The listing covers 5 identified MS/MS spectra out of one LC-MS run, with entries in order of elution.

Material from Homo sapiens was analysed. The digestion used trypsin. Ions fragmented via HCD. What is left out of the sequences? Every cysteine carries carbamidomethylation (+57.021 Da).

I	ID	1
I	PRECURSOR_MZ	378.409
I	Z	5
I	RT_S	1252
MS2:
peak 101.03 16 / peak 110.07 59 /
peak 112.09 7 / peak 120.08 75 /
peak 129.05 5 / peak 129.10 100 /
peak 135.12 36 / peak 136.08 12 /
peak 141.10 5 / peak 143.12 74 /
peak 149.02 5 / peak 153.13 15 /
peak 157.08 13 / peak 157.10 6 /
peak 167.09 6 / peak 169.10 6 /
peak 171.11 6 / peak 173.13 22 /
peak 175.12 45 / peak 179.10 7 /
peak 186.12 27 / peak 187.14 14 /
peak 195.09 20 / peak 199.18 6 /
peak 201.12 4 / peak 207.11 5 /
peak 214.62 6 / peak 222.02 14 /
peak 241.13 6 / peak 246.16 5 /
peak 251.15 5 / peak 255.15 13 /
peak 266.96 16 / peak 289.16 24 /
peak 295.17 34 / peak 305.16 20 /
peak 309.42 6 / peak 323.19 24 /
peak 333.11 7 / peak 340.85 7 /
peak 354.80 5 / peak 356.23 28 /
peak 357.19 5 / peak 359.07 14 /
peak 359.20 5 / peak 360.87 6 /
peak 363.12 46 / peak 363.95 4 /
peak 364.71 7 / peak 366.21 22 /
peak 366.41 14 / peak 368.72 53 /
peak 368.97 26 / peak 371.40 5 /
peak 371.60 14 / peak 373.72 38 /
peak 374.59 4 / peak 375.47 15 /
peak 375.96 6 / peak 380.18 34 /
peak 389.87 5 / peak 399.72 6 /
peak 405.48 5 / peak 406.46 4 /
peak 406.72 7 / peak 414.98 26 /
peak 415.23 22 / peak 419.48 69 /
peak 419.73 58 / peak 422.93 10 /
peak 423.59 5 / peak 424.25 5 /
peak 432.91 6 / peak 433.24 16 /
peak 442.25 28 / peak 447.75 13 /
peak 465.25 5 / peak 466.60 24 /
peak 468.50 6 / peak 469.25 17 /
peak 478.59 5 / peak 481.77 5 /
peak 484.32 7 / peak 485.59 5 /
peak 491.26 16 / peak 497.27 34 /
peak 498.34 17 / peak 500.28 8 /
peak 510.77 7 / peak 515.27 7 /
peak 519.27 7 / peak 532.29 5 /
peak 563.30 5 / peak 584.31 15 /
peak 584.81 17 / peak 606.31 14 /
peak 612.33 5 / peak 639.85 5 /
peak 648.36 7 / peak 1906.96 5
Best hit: (carb)-GLGKGHKFHHTIGGSRR (near certain, 99%)
Taxon: Homo sapiens
Order not fixed by the main ion series: L2-K4, G5-H6, G13-R16
Annotation:
101.03 → b1
110.07 → imm. H
112.09 → imm. R-NH3
120.08 → imm. F
175.12 → y1
186.12 → a2
295.17 → y8³⁺
323.19 → y6²⁺
340.85 → y9³⁺
364.71 → y7-H2O²⁺
373.72 → y7²⁺
389.87 → y10³⁺
433.24 → y8-H2O²⁺
442.25 → y8²⁺
497.27 → y13³⁺
510.77 → y9²⁺
515.27 → y5-NH3
532.29 → y5
584.31 → y10²⁺
584.81 → y10²⁺+i
639.85 → y11-NH3²⁺
648.36 → y11²⁺

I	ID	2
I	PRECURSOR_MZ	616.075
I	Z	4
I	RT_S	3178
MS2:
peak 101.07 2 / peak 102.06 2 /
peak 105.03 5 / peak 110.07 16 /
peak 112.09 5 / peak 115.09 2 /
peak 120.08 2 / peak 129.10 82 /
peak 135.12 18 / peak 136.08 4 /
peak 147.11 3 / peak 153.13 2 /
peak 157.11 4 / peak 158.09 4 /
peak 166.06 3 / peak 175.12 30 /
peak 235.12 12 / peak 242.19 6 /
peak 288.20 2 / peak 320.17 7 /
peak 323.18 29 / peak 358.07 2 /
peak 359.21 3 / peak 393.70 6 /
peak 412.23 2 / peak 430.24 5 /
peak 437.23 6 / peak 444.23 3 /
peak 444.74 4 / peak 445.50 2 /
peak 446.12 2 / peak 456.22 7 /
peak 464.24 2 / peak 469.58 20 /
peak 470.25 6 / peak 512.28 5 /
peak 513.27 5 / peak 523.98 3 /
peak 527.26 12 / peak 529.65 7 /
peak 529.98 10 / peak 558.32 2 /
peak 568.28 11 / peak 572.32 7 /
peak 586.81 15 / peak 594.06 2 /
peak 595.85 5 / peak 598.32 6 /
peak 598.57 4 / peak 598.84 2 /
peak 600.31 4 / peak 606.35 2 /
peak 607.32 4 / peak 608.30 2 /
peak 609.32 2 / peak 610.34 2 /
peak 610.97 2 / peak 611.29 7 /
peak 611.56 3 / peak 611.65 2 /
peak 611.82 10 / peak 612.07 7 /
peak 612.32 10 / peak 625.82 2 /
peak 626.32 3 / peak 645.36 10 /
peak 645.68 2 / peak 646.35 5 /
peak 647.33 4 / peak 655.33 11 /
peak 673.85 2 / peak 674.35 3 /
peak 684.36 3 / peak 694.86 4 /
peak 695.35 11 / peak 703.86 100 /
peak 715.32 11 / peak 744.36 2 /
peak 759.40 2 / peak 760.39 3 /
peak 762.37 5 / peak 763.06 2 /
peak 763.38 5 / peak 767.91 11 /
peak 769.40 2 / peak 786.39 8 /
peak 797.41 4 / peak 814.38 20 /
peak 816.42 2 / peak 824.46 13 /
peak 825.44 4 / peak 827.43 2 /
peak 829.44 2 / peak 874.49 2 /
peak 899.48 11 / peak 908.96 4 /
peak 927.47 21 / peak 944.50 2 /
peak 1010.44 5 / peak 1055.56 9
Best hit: APSRN(deam)GMVLKPHFHKDWQRR (near certain, 99%)
Taxon: Homo sapiens
Order not fixed by the main ion series: P2-R4, G6-M7, W17-R19
Annotation:
101.07 → imm. Q
110.07 → imm. H
112.09 → imm. R-NH3
120.08 → imm. F
157.11 → y1-H2O
158.09 → y1-NH3
175.12 → y1
235.12 → int. PH
242.19 → int. LK
323.18 → y4²⁺
412.23 → b4
437.23 → y9³⁺
444.74 → y6²⁺
456.22 → int. PSRN(deam)
464.24 → b9²⁺
469.58 → y10³⁺
512.28 → y11³⁺
513.27 → y7²⁺
527.26 → b5
586.81 → y8²⁺
611.56 → precursor-H2O⁴⁺
611.82 → precursor-NH3⁴⁺
612.07 → precursor-NH3⁴⁺+i
612.32 → precursor-NH3⁴⁺+2i
645.36 → y4
645.68 → y15³⁺
655.33 → y9²⁺
694.86 → y10-H2O²⁺
695.35 → y10-NH3²⁺
703.86 → y10²⁺
715.32 → b7
759.40 → y11-NH3²⁺
760.39 → y5
762.37 → int. PHFHKD
763.06 → b19³⁺
767.91 → y11²⁺
786.39 → a8
797.41 → y19³⁺
814.38 → b8
824.46 → y12²⁺
899.48 → a9
908.96 → b16²⁺
927.47 → b9
1055.56 → b10

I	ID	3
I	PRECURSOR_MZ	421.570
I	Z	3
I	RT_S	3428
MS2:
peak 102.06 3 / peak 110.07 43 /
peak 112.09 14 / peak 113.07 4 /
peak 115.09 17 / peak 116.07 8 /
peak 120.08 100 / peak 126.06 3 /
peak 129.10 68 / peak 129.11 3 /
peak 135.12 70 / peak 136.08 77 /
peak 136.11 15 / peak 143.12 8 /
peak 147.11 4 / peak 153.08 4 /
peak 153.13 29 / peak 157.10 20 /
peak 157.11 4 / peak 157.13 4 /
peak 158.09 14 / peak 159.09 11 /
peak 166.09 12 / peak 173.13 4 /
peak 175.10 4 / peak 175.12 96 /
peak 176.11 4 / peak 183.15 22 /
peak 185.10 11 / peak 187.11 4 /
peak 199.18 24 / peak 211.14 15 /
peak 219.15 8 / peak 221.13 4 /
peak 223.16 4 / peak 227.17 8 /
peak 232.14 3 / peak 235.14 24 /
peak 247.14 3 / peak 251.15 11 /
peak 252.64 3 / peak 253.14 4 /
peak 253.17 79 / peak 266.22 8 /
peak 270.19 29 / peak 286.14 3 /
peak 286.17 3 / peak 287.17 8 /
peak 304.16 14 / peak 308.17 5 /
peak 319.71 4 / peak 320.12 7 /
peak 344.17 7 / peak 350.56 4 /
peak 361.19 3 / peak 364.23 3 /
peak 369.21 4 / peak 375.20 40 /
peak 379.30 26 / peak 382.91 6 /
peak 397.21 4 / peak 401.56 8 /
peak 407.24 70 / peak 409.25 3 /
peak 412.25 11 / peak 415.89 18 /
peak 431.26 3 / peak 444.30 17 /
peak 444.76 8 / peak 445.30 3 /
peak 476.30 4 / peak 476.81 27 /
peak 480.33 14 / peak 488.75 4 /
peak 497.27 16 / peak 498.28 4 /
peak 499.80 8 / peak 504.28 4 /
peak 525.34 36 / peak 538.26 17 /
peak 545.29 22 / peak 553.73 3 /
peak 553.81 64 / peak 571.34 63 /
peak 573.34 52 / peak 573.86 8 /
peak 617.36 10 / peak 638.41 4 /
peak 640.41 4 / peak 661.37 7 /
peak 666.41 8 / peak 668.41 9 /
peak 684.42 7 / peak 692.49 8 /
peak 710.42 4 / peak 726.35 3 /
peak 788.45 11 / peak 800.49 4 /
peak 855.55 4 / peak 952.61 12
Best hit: (carb)-LLRKGNYAER (near certain, 99%)
Order not fixed by the main ion series: R3-N6
Annotation:
102.06 → imm. E
112.09 → imm. R-NH3
129.10 → a1
129.11 → imm. R
136.08 → imm. Y
157.10 → b1
157.11 → y1-H2O
158.09 → y1-NH3
175.12 → y1
304.16 → y2
375.20 → y3
415.89 → precursor-NH3³⁺
444.76 → b7²⁺
488.75 → y8-NH3²⁺
497.27 → y8²⁺
538.26 → y4
545.29 → y9-NH3²⁺
553.81 → y9²⁺

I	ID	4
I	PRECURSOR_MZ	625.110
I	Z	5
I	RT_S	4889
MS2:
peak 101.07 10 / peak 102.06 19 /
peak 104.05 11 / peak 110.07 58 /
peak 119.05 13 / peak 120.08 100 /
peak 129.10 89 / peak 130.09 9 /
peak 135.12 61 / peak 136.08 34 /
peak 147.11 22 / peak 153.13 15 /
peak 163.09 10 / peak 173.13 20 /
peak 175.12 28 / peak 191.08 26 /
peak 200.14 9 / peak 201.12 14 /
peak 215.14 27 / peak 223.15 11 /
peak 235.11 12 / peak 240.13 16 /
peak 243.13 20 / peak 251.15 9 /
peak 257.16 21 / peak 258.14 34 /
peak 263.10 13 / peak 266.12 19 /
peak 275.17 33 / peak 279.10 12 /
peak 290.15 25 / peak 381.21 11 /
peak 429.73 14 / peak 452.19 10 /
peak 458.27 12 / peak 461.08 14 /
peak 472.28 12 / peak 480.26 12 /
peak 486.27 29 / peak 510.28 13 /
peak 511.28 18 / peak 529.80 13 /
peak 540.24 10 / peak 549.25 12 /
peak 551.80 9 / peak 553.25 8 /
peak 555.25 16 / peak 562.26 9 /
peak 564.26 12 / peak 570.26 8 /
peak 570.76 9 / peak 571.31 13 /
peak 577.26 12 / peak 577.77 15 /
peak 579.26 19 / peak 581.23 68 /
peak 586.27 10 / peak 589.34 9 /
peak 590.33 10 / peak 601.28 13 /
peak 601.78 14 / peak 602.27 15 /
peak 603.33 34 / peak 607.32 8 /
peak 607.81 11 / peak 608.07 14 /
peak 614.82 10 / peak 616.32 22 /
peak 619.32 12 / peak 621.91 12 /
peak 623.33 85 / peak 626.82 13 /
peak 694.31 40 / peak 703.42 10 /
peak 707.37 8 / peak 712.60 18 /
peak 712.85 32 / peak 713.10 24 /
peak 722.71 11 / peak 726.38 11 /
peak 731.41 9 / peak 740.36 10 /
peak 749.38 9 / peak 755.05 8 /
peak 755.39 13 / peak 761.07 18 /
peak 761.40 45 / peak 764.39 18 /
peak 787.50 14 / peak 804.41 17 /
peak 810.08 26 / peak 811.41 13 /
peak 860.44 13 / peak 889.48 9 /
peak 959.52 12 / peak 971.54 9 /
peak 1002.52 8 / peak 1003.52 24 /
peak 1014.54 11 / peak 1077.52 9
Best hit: HQEGEIFDTEKEKYEITEQRKIDQK (very likely, 90%)
Taxon: Homo sapiens
Order not fixed by the main ion series: H1-Q2, E3-G4, T9-K11, E12-E18, Q19-D23
Annotation:
101.07 → imm. Q
102.06 → imm. E
110.07 → imm. H
120.08 → imm. F
129.10 → y1-H2O
130.09 → y1-NH3
136.08 → imm. Y
147.11 → y1
257.16 → y2-H2O
258.14 → y2-NH3
266.12 → b2
275.17 → y2
452.19 → b4
458.27 → y7²⁺
581.23 → b5
603.33 → y14³⁺
694.31 → b6
722.71 → y17³⁺
761.07 → y18³⁺
761.40 → y18³⁺+i
810.08 → y19³⁺
959.52 → y15-H2O²⁺

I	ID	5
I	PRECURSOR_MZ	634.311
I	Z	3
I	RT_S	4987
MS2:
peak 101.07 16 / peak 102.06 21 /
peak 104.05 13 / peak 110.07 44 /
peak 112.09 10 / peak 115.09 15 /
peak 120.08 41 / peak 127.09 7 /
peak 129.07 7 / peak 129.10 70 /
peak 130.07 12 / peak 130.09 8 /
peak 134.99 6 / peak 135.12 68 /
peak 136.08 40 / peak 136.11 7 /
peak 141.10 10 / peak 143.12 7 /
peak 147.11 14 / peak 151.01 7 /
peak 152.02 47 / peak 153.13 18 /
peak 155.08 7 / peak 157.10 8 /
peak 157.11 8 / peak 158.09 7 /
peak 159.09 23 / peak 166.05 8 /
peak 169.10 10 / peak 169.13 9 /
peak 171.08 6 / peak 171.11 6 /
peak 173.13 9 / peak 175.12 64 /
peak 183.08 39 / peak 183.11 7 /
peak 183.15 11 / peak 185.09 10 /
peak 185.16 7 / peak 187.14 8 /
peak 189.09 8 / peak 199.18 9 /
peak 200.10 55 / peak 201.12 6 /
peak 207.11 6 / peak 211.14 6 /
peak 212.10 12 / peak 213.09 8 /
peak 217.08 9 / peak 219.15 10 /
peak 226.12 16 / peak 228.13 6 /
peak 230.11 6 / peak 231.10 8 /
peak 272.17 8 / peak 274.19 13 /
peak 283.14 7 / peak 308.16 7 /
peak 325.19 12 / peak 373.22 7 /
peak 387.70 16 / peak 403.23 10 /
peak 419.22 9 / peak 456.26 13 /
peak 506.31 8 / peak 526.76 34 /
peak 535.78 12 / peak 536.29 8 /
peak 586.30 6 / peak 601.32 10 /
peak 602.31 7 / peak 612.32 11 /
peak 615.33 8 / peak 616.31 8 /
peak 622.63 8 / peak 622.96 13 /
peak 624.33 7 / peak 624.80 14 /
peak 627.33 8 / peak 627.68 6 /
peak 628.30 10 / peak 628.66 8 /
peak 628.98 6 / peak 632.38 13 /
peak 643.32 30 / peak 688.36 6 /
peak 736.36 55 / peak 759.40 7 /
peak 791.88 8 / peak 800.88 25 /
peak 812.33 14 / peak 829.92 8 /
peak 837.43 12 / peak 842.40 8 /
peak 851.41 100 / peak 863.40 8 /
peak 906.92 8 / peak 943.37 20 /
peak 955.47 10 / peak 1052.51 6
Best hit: AQTEWNTGTWRNPPSR (very likely, 90%)
Taxon: Homo sapiens
Order not fixed by the main ion series: A1-Q2, G8-N12, P13-S15
Annotation:
101.07 → imm. Q
102.06 → imm. E
112.09 → imm. R-NH3
157.11 → y1-H2O
158.09 → y1-NH3
159.09 → imm. W
175.12 → y1
183.08 → b2-NH3
200.10 → b2
283.14 → b3-H2O
456.26 → y4
535.78 → y9²⁺
586.30 → y10²⁺
628.30 → precursor-H2O³⁺
643.32 → y11²⁺
736.36 → y12²⁺
791.88 → y13-H2O²⁺
800.88 → y13²⁺
842.40 → y14-H2O²⁺
851.41 → y14²⁺
906.92 → y15-NH3²⁺